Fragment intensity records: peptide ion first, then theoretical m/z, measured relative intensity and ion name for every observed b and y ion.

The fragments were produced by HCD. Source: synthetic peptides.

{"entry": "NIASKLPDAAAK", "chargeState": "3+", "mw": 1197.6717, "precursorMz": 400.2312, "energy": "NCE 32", "ions": [[147.113, 18, "y1+"], [218.150, 16, "y2+"], [228.134, 11, "b2+"], [286.656, 16, "y6++"], [289.187, 12, "y3+"], [299.171, 3, "b3+"], [343.198, 1, "y7++"], [360.224, 31, "y4+"], [407.245, 7, "y8++"], [450.761, 7, "y9++"], [475.251, 14, "y5+"], [486.280, 10, "y10++"], [572.304, 100, "y6+"], [685.388, 33, "y7+"], [813.483, 4, "y8+"], [900.515, 2, "y9+"]]}

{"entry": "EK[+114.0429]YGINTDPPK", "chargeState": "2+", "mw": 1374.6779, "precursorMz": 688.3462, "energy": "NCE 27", "ions": [[147.113, 2, "y1+"], [244.166, 10, "y2+"], [341.218, 100, "y3+"], [372.188, 11, "b2+"], [456.245, 3, "y4+"], [518.241, 1, "b8++"], [535.251, 8, "b3+"], [557.293, 4, "y5+"], [623.825, 3, "y10++"], [671.336, 17, "y6+"], [705.357, 3, "b5+"], [784.420, 4, "y7+"], [819.400, 1, "b6+"], [841.441, 29, "y8+"], [1004.505, 49, "y9+"], [1035.474, 14, "b8+"]]}

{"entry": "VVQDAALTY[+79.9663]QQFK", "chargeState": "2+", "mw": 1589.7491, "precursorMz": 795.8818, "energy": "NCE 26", "ions": [[147.113, 7, "y1+"], [199.144, 22, "b2+"], [294.181, 8, "y2+"], [327.203, 19, "b3+"], [422.240, 5, "y3+"], [442.230, 17, "b4+"], [504.234, 6, "y7++"], [513.267, 22, "b5+"], [539.752, 3, "y8++"], [550.298, 11, "y4+"], [584.304, 26, "b6+"], [696.813, 34, "y11++"], [697.388, 6, "b7+"], [746.348, 7, "y12++"], [793.328, 41, "y5+"], [798.436, 4, "b8+"], [894.376, 100, "y6+"], [1007.460, 90, "y7+"], [1041.465, 2, "b9+"], [1078.497, 78, "y8+"], [1149.534, 30, "y9+"], [1264.561, 45, "y10+"], [1392.620, 5, "y11+"], [1444.651, 2, "b12+"]]}

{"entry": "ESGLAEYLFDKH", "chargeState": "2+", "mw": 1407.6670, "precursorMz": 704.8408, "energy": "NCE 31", "ions": [[156.077, 100, "y1+"], [217.082, 10, "b2+"], [274.103, 45, "b3+"], [284.172, 37, "y2+"], [387.187, 14, "b4+"], [399.199, 24, "y3+"], [458.225, 11, "b5+"], [511.751, 20, "y8++"], [546.267, 42, "y4+"], [568.293, 8, "y9++"], [587.267, 6, "b6+"], [596.803, 18, "y10++"], [640.320, 21, "y11++"], [659.351, 40, "y5+"], [750.330, 7, "b7+"], [822.414, 54, "y6+"], [951.457, 50, "y7+"], [1022.494, 80, "y8+"], [1135.578, 6, "y9+"], [1192.600, 15, "y10+"]]}